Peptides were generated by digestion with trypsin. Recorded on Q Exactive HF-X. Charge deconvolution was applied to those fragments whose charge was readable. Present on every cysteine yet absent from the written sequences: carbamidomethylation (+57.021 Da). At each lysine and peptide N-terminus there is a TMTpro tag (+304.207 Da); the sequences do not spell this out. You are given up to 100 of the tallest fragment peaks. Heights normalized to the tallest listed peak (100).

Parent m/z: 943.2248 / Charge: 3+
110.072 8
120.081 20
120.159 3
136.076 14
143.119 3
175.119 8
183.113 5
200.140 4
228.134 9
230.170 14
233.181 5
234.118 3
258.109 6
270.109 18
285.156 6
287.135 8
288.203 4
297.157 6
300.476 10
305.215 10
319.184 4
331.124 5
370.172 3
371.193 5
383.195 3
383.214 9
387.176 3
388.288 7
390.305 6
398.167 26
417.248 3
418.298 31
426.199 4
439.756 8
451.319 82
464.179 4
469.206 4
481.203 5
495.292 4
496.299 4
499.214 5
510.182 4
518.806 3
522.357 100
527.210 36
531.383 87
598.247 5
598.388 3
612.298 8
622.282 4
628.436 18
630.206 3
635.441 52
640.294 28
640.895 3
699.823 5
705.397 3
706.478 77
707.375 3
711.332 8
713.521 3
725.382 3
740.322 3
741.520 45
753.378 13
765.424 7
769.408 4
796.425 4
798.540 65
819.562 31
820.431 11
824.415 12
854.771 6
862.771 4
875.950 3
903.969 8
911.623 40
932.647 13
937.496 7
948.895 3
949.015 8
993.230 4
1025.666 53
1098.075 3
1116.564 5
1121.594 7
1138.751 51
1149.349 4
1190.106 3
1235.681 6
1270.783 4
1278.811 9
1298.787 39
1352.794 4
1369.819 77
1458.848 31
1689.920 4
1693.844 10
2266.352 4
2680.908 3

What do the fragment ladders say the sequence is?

Converting the precursor at m/z 943.2248 (3+) to neutral mass gives 2826.653 Da.

Reading the y ions from the C-terminus, with water plus a proton (19.018) as the start:
y1 451.319: +432.301 = K(+304.21)
y2 522.357: +71.038 = A
y3 635.441: +113.084 = L/I
y4 706.478: +71.037 = A
y5 819.562: +113.084 = L/I
y6 932.647: +113.085 = L/I
y(n) 1458.848: +526.201 = an unread stretch
y(n) 1689.920: +231.072 = perhaps A + C(+57.02) (order unknown)
From the last y ion up to MH+: 1137.74 = an unread stretch

Starting from a proton (1.007), the b series reads from the N-terminus:
b1 418.298: +417.291 = L/I with the terminal +304.21
b2 531.383: +113.085 = L/I
b3 628.436: +97.053 = P
b4 741.520: +113.084 = L/I
b5 798.540: +57.020 = G
b6 911.623: +113.083 = L/I
b7 1025.666: +114.043 = N
b8 1138.751: +113.085 = L/I
b9 1298.787: +160.036 = C(+57.02)
b10 1369.819: +71.032 = A

That gives LLPLGLNLCA<526.201>LLALAK; these steps do not settle the rest. Leu and Ile weigh the same, so both are written L.

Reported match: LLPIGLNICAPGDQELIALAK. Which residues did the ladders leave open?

PGDQE accounts for the 526.201 gap (calc. 526.202).
The peptide's calculated mass is 2826.654 Da.

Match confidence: very strong
Fragment annotation: {"200.14": "int(LN-CO)", "228.13": "int(LN)", "258.11": "int(QE)", "270.11": "int(PGD)", "285.16": "int(GLN)", "305.22": "cleaved tag", "371.19": "int(QEL)", "390.31": "a1", "398.17": "int(PGDQ)", "418.30": "b1", "451.32": "y1", "495.29": "int(PIGLN)", "522.36": "y2", "527.21": "int(PGDQE)", "531.38": "b2", "628.44": "b3", "635.44": "y3", "640.29": "int(PGDQEL)", "706.48": "y4", "713.52": "a4", "741.52": "b4", "798.54": "b5", "819.56": "y5", "911.62": "b6", "932.65": "y6", "1025.67": "b7", "1138.75": "b8", "1270.78": "a9", "1298.79": "b9", "1352.79": "b10-NH3", "1369.82": "b10", "1458.85": "y11", "1689.92": "y13"}